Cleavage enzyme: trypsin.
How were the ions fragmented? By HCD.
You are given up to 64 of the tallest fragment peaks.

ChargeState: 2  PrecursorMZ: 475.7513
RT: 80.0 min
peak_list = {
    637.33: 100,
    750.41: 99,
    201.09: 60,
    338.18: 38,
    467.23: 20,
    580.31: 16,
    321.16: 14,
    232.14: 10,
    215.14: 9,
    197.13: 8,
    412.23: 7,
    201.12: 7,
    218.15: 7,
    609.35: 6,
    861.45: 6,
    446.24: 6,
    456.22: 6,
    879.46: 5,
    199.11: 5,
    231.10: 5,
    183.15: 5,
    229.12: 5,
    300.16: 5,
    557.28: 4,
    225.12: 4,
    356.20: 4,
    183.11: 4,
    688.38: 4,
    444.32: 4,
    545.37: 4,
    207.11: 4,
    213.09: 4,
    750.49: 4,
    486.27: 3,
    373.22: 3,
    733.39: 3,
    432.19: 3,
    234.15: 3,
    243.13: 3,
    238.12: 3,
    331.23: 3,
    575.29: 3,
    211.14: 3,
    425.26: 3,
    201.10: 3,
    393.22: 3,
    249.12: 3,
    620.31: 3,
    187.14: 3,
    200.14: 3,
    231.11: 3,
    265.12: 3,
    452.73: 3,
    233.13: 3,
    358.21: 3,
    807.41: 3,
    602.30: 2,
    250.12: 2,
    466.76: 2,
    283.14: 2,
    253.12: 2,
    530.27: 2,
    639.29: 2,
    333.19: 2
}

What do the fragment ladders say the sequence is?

Taking the precursor at m/z 475.7513 with its charge of 2+, we get a neutral mass of 949.488 Da.

The y series is read from the C-terminus and starts from water plus a proton (19.018):
y2 338.18: +319.16 = a gap consistent with R + Y
y3 467.23: +129.05 = E
y4 580.31: +113.08 = L/I
y5 637.33: +57.02 = G
y6 750.41: +113.08 = L/I
y7 879.46: +129.05 = E
What is left from the last y ion to MH+: 71.04 = A

These steps get as far as AELGLE(319.16 Da), leaving the gaps open. Read L as L or I.

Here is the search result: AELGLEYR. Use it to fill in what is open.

319.16: YR, 319.164 by calculation
Its calculated mass is 949.487 Da, and the precursor gives 949.488.

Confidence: confident
Peak annotations: 201.09 (b2); 215.14 (int. EL-CO); 225.12 (int. EL-H2O); 243.13 (int. EL); 300.16 (int. ELG); 321.16 (y2-NH3); 338.18 (y2); 467.23 (y3); 580.31 (y4); 620.31 (y5-NH3); 637.33 (y5); 733.39 (y6-NH3); 750.41 (y6); 861.45 (y7-H2O); 879.46 (y7)